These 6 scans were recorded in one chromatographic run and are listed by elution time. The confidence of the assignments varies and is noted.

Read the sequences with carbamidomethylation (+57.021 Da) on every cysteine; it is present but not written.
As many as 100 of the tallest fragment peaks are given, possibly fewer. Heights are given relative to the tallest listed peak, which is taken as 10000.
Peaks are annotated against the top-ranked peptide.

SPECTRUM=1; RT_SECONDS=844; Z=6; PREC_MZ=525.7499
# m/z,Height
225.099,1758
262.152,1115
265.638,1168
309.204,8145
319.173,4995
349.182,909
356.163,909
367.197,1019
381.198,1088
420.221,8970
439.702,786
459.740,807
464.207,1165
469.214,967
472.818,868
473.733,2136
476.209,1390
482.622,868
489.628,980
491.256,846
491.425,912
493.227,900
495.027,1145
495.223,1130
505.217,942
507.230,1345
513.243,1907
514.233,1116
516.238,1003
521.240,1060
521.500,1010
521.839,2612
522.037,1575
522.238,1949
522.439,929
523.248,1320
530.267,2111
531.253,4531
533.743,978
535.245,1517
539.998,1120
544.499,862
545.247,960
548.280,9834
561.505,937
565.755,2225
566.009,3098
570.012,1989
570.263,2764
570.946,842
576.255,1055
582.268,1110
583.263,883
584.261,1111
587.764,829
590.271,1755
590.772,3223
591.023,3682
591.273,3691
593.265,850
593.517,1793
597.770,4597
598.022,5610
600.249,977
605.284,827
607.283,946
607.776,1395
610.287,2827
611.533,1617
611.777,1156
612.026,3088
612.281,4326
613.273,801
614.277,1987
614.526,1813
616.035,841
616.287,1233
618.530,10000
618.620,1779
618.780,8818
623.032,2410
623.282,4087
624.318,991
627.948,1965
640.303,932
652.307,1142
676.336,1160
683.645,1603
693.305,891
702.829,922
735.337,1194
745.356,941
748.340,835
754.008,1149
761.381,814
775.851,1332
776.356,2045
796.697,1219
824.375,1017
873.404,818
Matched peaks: 262.15 y2; 265.64 y5-H2O(2+); 319.17 y3; 381.20 b6(2+); 420.22 y4; 473.73 b8(2+); 507.23 int(PSHGQ); 530.27 y5-H2O; 531.25 y5-NH3; 548.28 y5; 582.27 b16(3+); 607.28 b5-NH3; 610.29 b11(2+); 624.32 b5; 627.95 b17(3+); 702.83 b13-NH3(2+); 735.34 y21(3+); 754.01 b21(3+); 761.38 b6; 775.85 b14(2+); 776.36 b14(2+) iso1; 796.70 b22(3+)
Putative IDs:
1) RHQTTHGQTGDTTEHGHPSHGQTIQTGSR (prob. 0.90)
Formula: C126H197N49O47 | Explained intensity: 27%

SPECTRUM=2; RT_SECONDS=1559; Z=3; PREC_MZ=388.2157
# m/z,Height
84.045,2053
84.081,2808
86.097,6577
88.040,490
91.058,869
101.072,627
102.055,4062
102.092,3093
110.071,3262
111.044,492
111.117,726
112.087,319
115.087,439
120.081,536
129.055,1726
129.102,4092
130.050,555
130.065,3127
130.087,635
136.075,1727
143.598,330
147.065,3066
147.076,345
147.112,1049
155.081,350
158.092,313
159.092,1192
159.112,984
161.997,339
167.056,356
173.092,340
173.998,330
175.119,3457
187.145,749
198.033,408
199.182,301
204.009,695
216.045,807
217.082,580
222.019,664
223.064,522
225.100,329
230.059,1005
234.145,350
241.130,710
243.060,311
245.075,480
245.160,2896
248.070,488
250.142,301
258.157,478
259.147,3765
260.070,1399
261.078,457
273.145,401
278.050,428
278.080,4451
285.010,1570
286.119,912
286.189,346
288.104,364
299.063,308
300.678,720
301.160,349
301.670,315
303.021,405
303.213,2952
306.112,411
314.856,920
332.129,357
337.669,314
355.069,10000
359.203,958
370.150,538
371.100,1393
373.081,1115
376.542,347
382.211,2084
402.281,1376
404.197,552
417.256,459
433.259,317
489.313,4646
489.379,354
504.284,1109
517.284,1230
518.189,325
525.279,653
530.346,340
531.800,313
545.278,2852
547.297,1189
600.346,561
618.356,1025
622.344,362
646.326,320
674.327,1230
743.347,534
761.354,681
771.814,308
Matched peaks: 84.05 immonium E-H2O; 84.08 immonium K-NH3; 102.06 immonium E; 112.09 immonium R-NH3; 143.60 y2-NH3(2+); 158.09 y1-NH3; 159.09 immonium W; 175.12 y1; 241.13 b2-NH3; 245.16 y4(2+); 258.16 b2; 273.15 b4(2+); 286.19 y2-NH3; 300.68 y5-H2O(2+); 303.21 y2; 337.67 b5(2+); 359.20 b3; 382.21 prec-H2O(3+); 402.28 y3; 489.31 y4; 517.28 a4; 545.28 b4; 600.35 y5-H2O; 618.36 y5; 646.33 a5; 674.33 b5; 743.35 b6-H2O; 761.35 b6
Putative IDs:
1) TRTWESVKR (prob. 0.99)
Formula: C50H83N17O15 | Explained intensity: 34%

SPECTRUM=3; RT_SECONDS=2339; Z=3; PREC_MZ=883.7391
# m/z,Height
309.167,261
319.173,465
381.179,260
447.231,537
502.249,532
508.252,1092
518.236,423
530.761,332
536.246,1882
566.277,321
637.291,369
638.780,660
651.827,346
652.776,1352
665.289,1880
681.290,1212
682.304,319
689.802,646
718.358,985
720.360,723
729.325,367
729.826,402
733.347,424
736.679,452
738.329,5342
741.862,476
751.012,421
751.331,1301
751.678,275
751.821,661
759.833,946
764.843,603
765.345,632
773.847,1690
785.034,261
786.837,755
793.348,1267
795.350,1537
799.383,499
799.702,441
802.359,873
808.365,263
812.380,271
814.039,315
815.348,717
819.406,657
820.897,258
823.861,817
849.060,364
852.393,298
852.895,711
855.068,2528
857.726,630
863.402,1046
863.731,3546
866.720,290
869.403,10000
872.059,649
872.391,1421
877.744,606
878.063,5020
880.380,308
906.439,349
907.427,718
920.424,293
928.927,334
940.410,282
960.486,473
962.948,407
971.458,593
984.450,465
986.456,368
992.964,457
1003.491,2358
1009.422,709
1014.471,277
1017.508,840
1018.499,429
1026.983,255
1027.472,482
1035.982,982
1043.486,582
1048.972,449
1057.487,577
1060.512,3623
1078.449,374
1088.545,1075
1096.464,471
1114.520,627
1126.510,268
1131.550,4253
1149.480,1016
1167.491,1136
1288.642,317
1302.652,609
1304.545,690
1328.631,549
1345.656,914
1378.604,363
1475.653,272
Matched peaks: 502.25 b8(2+); 530.76 b9(2+); 566.28 b10(2+); 751.33 y12-NH3(2+); 872.39 y15-H2O(2+); 877.74 prec-H2O(3+); 878.06 prec-NH3(3+); 928.93 y16-H2O(2+); 986.46 b8-NH3; 1003.49 b8; 1043.49 b9-NH3; 1060.51 b9; 1114.52 b10-NH3; 1131.55 b10
Putative IDs:
1) ELRDFNLDGAPYGYTPFCDSRR (prob. 0.50)

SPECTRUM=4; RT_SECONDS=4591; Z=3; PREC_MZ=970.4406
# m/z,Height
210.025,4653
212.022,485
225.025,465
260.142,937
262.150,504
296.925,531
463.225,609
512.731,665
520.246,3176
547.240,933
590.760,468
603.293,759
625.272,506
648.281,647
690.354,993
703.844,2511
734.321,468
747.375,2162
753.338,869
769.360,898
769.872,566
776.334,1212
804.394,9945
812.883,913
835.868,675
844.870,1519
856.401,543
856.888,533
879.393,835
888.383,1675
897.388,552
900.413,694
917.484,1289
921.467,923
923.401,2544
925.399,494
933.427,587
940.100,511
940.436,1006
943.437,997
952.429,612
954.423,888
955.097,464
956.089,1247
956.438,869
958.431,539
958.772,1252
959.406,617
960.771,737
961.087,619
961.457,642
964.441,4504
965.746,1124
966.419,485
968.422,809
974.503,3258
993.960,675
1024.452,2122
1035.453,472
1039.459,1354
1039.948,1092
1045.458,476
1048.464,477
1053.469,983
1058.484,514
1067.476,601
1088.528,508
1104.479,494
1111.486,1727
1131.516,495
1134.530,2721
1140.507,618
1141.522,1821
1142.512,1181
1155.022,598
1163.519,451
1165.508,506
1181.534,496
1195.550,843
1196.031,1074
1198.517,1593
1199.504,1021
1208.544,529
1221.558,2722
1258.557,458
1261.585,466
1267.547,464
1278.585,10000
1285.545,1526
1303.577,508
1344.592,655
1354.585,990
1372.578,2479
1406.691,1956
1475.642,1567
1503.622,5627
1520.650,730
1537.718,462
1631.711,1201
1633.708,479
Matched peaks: 260.14 int(MK); 262.15 y2; 463.23 y5; 512.73 b8(2+); 520.25 y6; 547.24 b9-H2O(2+); 590.76 b10-H2O(2+); 648.28 b5; 690.35 y8; 703.84 y16(2+); 747.38 y9; 769.36 y17(2+); 776.33 b6; 804.39 y10; 812.88 y18(2+); 835.87 b15-H2O(2+); 844.87 b15(2+); 856.40 y19(2+); 879.39 b16-H2O(2+); 888.38 b16(2+); 917.48 y11; 923.40 b7; 943.44 y21(2+); 959.41 b17-H2O(2+); 964.44 prec-H2O(3+); 974.50 y12; 993.96 y22(2+); 1024.45 b8; 1053.47 b19(2+); 1058.48 y23-H2O(2+); 1067.48 y23(2+); 1111.49 b9; 1131.52 y24(2+); 1134.53 y13; 1195.55 b23(2+); 1198.52 b10; 1221.56 y14; 1267.55 b11-H2O; 1278.59 y15; 1285.55 b11; 1344.59 a12; 1354.59 b12-H2O; 1372.58 b12; 1406.69 y16; 1503.62 b13; 1537.72 y17; 1631.71 b14
Putative IDs:
1) (+42.01)-TTCSRQFTSSSSMKGSCGIGGGIGGGSSR (prob. 0.99)
Formula: C113H189N39O45S3 | Explained intensity: 67%

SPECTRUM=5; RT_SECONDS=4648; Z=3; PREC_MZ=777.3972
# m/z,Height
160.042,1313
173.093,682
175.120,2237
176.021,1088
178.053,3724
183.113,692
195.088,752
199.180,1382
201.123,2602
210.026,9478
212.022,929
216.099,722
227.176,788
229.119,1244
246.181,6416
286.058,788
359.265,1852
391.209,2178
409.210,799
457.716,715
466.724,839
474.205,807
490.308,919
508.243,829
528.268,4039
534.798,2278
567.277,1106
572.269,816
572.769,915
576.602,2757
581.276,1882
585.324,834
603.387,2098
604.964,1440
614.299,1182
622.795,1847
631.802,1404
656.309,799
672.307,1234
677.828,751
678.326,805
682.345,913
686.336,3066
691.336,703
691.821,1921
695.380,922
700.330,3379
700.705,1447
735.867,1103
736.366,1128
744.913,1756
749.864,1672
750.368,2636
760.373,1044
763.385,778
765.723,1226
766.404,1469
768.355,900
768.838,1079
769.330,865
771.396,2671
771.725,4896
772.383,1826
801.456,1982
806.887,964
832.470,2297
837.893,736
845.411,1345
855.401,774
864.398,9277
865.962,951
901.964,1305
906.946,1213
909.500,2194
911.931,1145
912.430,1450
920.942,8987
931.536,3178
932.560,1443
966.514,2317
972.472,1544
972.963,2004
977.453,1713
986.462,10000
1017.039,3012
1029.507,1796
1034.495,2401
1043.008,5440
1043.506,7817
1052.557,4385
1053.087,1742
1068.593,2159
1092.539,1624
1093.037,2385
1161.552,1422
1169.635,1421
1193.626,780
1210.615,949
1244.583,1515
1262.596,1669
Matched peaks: 201.12 int(DL-CO); 229.12 int(DL); 246.18 y2; 359.27 y3; 391.21 b3; 457.72 b8-H2O(2+); 466.72 b8(2+); 474.21 int(NDLM); 490.31 y4; 508.24 b9-H2O(2+); 528.27 b4; 534.80 y9(2+); 572.27 b10-H2O(2+); 572.77 b10-NH3(2+); 581.28 b10(2+); 585.32 y10(2+); 603.39 y5; 622.80 b11-H2O(2+); 631.80 b11(2+); 682.35 b6; 691.82 b12-NH3(2+); 700.33 b12(2+); 749.86 b13(2+); 750.37 b13(2+) iso1; 771.40 prec-H2O(3+); 771.73 prec-NH3(3+); 806.89 b14(2+); 832.47 y7; 845.41 b7; 855.40 b15-H2O(2+); 864.40 b15(2+); 901.96 y16(2+); 911.93 b16-H2O(2+); 912.43 b16-NH3(2+); 920.94 b16(2+); 931.54 y8; 977.45 b17-H2O(2+); 986.46 b17(2+); 1034.50 b18-NH3(2+); 1043.01 b18(2+); 1043.51 b18(2+) iso1; 1068.59 y9; 1092.54 b19(2+); 1093.04 b19(2+) iso1; 1161.55 b10; 1169.64 y10; 1244.58 b11-H2O; 1262.60 b11
Putative IDs:
1) SFRHPGYSTQTHVNDLMLVK (prob. 0.99)
Formula: C103H160N30O30S | Explained intensity: 60%

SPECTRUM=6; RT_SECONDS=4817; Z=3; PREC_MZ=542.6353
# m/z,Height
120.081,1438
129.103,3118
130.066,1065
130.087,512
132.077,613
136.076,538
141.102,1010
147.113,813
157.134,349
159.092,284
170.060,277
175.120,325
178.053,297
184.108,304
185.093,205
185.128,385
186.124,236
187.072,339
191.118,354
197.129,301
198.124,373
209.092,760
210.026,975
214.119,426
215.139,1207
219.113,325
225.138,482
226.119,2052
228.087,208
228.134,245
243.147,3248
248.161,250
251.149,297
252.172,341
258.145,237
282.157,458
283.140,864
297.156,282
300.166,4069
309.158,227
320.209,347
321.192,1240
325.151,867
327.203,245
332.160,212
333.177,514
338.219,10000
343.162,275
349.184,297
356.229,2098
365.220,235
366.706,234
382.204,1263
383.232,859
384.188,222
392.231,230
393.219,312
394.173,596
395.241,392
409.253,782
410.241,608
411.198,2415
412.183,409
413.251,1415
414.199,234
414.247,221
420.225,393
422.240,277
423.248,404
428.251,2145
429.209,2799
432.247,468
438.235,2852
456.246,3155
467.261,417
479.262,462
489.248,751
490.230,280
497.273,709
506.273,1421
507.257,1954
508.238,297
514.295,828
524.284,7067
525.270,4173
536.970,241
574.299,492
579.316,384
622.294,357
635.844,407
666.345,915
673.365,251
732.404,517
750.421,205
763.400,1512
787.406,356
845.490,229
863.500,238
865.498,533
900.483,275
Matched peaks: 120.08 immonium F; 129.10 y1-H2O; 130.09 y1-NH3; 147.11 y1; 215.14 a2; 258.15 y2-H2O; 333.18 y3; 366.71 b6-H2O(2+); 382.20 y7(2+); 423.25 b7-H2O(2+); 432.25 y4; 579.32 y5; 635.84 y11(2+); 666.35 y6; 732.40 b6-H2O; 750.42 b6; 763.40 y7; 845.49 b7-H2O; 863.50 b7
Putative IDs:
1) ELLHKELPSFVGEK (prob. 0.90)
Formula: C75H120N18O22 | Explained intensity: 15%

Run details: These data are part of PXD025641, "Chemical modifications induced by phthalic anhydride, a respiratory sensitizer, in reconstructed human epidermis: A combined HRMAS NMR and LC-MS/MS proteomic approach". The sample analysed here came from Homo sapiens. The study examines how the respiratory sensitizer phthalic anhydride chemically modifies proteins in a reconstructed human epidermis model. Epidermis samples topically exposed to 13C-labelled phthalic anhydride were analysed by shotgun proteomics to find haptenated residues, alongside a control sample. Conditions of this sample: material: reconstructed human epidermis. Digestion protease: trypsin. Spectra from Q Exactive HF.